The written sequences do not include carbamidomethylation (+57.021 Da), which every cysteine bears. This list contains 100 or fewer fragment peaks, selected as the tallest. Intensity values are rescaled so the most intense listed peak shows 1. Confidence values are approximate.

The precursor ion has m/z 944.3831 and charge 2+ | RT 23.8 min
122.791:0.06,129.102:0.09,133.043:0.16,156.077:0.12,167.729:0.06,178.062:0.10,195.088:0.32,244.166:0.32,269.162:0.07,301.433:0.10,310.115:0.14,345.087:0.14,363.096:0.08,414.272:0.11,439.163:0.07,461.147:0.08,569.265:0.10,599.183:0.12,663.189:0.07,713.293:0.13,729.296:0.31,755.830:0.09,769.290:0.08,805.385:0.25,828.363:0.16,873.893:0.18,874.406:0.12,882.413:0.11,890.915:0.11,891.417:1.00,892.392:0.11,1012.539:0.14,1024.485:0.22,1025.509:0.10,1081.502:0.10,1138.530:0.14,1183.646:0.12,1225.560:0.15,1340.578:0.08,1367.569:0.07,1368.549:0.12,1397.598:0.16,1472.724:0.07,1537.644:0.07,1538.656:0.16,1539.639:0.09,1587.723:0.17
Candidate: DSCQGDSGGPVVCNGELH
Match probability: 0.99
Other possibilities: none
Formula: C73H114N24O31S2
Calculated monoisotopic mass: 1886.7523 Da
Explained intensity: 30%
Bond coverage: 12 of 17
Protein match: trypsin (prss59.1, F1R894)
Termini: one end was not made by the enzyme
Order not shown by the fragments: D1-C3, P10-V11, N14-E16
Peak assignments: {"immonium C(cam)": 133.043, "y1": 156.077, "y2": 269.162, "b3-H2O": 345.087, "b3": 363.096, "int CQGD": 461.147, "y5": 569.265, "y6": 729.296, "y7": 828.363, "y9": 1024.485, "y10": 1081.502, "y11": 1138.530, "y12": 1225.560, "y13": 1340.578, "y14": 1397.598}

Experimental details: organism=Danio rerio. Recorded for this sample: material: gastrointestinal tract. Digestion was done with trypsin. The measurements used Q Exactive HF as the mass spectrometer and HCD for fragmentation.